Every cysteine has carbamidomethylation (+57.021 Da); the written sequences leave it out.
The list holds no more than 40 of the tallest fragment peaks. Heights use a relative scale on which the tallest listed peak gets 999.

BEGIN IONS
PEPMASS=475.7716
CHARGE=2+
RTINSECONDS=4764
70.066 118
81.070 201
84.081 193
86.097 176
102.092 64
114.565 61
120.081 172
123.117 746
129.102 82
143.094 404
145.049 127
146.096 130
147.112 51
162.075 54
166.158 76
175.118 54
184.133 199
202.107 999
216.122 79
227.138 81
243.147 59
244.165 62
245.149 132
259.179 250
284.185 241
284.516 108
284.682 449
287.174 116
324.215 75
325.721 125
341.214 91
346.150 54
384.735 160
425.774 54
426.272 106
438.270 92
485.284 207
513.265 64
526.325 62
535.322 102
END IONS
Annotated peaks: 259.179 = a2, 84.081 = imm K-NH3, 86.097 = imm L/I, 120.081 = imm F, 70.066 = imm P, 287.174 = b2, 535.322 = y5, 438.270 = y4, 341.214 = y3, 129.102 = y1-H2O, 227.138 = y2-NH3, 513.265 = b4, 244.165 = y2, 147.112 = y1
Peptide: [Delta:H(2)C(2)]-IFEPPPPK, 0.75

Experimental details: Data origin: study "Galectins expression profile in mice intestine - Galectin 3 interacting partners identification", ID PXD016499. The sample analysed here came from Mus musculus. Recorded for this sample: strain: C57BL/6; material: jejunum enterocytes. Protease: trypsin. Precursor fragmentation: HCD.